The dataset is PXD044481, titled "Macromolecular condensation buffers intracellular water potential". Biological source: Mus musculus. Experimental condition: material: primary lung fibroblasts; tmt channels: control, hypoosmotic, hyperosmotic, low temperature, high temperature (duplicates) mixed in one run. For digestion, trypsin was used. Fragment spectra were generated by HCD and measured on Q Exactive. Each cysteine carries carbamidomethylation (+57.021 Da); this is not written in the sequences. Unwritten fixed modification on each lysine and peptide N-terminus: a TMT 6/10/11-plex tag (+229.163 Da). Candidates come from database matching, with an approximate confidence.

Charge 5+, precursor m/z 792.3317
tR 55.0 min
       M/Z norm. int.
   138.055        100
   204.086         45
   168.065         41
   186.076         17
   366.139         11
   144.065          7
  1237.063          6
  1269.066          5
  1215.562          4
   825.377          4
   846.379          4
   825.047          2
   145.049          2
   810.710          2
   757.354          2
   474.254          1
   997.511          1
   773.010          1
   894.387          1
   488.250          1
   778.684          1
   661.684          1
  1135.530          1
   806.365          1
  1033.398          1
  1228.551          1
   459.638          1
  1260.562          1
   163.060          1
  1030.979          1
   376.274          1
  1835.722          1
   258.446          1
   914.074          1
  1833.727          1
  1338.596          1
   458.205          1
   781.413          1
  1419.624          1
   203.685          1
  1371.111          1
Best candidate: no confident match